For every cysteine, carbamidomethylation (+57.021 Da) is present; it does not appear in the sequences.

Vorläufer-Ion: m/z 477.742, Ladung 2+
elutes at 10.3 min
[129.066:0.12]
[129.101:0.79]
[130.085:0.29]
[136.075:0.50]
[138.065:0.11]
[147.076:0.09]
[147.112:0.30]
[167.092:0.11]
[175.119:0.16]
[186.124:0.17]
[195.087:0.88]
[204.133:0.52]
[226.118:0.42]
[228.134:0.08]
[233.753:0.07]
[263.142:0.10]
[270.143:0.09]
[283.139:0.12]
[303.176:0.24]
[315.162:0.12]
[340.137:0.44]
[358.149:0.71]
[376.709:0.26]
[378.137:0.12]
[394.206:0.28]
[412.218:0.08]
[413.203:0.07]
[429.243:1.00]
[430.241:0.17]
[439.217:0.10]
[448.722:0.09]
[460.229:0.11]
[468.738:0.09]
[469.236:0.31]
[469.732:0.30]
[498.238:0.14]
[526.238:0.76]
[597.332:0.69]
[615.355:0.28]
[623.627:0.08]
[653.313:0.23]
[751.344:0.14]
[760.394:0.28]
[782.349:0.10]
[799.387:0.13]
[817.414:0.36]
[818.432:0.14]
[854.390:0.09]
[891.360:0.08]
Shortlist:
1. HGYPAPQGK (confident)
Mods: none
Elemental formula: C43H63N13O12
Monoisotopic mass: 953.4719 Da
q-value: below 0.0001
Neutral mass: 953.469 Da
Order not fixed by the main ion series: P4-A5, P6-Q7
What each peak is: [(129.101, "y1-H2O"), (130.085, "y1-NH3"), (136.075, "immonium Y"), (147.112, "y1"), (167.092, "a2"), (186.124, "y2-H2O"), (195.087, "b2"), (204.133, "y2"), (226.118, "internal PQ"), (283.139, "internal PQG"), (315.162, "y3-NH3"), (340.137, "b3-H2O"), (358.149, "b3"), (394.206, "internal PAPQ"), (412.218, "y4-NH3"), (429.243, "y4"), (468.738, "prec-H2O^2"), (526.238, "b5"), (597.332, "y6"), (751.344, "b7"), (760.394, "y7"), (817.414, "y8")]

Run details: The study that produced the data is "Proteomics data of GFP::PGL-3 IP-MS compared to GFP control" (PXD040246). The specimen is from Caenorhabditis elegans. Cleavage enzyme: trypsin. MS instrument: Orbitrap Exploris 480 | fragmentation: HCD.